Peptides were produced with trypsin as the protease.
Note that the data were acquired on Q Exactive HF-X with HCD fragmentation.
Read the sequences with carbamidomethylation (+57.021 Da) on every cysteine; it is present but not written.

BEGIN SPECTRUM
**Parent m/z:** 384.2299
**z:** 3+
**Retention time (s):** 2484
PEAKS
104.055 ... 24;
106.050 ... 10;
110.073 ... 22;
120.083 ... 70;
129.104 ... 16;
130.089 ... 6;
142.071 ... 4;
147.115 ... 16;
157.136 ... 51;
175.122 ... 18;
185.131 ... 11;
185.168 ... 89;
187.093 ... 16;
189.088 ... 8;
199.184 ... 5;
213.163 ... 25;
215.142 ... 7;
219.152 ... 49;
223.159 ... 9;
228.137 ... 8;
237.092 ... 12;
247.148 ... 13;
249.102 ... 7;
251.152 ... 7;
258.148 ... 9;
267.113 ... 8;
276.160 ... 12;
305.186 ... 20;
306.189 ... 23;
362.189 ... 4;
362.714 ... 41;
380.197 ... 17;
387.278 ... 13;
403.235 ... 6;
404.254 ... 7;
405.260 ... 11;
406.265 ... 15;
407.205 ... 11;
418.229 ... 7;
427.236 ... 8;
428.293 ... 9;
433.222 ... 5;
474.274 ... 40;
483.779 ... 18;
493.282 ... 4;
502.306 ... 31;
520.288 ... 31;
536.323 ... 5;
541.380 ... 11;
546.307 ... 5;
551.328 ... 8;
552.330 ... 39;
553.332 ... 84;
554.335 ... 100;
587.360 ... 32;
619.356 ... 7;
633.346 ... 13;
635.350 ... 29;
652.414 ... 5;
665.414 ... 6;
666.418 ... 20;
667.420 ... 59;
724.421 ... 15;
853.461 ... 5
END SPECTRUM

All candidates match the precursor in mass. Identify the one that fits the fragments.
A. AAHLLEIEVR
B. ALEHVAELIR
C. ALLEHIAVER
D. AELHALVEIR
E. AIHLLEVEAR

The answer is C. b and y ions with a match: 3 for A, 3 for B, 10 for C, 2 for D and 4 for E.

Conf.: 99%
Fragment matches: {"110.073": "imm. H", "157.136": "a2", "175.122": "y1", "185.131": "b2", "362.189": "LEH-18 internal", "362.714": "y6^2+", "380.197": "LEH internal", "403.235": "y3", "418.229": "y7-18^2+", "427.236": "y7^2+", "474.274": "y4", "483.779": "y8^2+", "493.282": "LLEH internal", "546.307": "b5-18", "587.360": "y5", "724.421": "y6", "853.461": "y7"}